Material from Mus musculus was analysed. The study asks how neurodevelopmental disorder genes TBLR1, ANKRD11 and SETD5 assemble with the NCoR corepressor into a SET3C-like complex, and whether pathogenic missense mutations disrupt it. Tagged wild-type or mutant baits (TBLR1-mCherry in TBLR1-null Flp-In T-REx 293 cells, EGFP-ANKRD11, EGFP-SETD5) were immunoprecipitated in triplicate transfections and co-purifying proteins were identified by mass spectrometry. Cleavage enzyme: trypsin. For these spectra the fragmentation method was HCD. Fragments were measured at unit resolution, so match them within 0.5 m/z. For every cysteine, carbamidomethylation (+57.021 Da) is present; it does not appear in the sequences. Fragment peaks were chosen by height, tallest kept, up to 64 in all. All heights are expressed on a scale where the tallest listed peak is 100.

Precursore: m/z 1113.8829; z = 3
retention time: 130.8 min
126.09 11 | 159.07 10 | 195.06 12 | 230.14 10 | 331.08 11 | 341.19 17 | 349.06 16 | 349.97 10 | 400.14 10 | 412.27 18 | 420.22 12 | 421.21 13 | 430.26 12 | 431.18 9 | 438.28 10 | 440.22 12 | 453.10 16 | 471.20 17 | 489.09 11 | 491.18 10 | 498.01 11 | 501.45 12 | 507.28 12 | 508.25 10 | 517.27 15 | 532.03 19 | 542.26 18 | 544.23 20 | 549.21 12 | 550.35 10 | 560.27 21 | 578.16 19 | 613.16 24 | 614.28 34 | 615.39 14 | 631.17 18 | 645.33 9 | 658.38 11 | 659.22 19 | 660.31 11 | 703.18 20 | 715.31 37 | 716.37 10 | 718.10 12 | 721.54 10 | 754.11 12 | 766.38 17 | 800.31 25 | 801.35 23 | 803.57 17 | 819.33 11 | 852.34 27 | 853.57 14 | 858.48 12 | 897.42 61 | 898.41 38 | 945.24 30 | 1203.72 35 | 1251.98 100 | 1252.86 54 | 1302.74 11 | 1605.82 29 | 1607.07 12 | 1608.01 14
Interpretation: SSSSSAAASTPPPGPPAPADPLGYLPLHGGYQYK picked at isotope +1 (85%)
Calculated monoisotopic mass: 3337.6255 Da
Explained intensity: 42%
Protein match: Putative RNA-binding protein 15B (Rbm15b, Q6PHZ5)
Residues: 225-258
Protein's organism: Mus musculus
Stretches of unproven order: S5-A6, S9-T10, P11-A17, P18-D20, P21-L25, P26-L27, G30-Y31, Q32-K34
Ion assignments: 438.28 = y3; 658.38 = y5; 715.31 = y6; 852.34 = y7; 532.03 = y9^2+; 1605.82 = y14; 803.57 = y14^2+; 945.24 = y17^2+; 1251.98 = y24^2+; 897.42 = y26^3+; 349.06 = b4; 507.28 = b6; 578.16 = b7; 420.22 = y3-H2O; 421.21 = y3-NH3; 331.08 = b4-H2O; 489.09 = b6-H2O; 560.27 = b7-H2O; 631.17 = b8-H2O; 819.33 = b10-H2O; 858.48 = b20-H2O^2+; 716.37 = y6 iso1